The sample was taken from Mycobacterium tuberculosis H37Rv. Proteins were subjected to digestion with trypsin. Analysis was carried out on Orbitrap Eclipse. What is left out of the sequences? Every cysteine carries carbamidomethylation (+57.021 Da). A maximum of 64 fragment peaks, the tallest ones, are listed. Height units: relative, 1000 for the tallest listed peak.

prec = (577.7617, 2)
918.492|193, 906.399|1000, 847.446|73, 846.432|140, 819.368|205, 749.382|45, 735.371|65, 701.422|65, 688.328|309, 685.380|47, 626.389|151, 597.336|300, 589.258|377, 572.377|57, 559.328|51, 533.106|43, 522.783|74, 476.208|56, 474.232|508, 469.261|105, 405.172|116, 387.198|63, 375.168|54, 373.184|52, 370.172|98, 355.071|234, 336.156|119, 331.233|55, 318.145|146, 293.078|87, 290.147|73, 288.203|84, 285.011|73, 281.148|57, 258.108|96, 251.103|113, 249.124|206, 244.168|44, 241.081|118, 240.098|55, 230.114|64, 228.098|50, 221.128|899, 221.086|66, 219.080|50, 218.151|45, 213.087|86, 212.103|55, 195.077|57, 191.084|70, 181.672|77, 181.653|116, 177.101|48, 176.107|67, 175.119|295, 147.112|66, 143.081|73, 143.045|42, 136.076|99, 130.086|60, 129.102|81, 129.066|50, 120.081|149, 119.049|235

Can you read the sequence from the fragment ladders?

With m/z 577.7617 and charge 2+, the precursor has a neutral mass of 1153.509 Da.

Series: y; read from: C-terminus; start: water plus a proton (19.018):
y1 175.119: +156.101 = R
y2 290.147: +115.028 = D
y3 387.198: +97.051 = P
y4 474.232: +87.034 = S
y5 589.258: +115.026 = D
y6 688.328: +99.070 = V
y7 819.368: +131.040 = M
y8 906.399: +87.031 = S
How far from the last y ion to MH+? 248.12 = a gap that may be F + T (this step gives no order)

Stepping through the b ions from the N-terminus, beginning from a proton (1.007):
b2 249.124: +248.117 = a gap that may be F + T (this step gives no order)
b3 336.156: +87.032 = S

So far the sequence reads <gap 248.117>SMVDSPDR, with masses in place of the unread parts.

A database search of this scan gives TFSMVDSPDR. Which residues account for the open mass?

248.117 Da is TF, whose residues add up to 248.116.
Peptide mass: 1153.507 Da (calculated).

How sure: secure, 99%
Ions assigned:
120.081 F immonium
175.119 y1
191.084 internal SM-28
213.087 internal PD
219.080 internal SM
221.128 a2
249.124 b2
290.147 y2
318.145 b3-18
336.156 b3
370.172 y3-17
387.198 y3
474.232 y4
589.258 y5
688.328 y6
819.368 y7
906.399 y8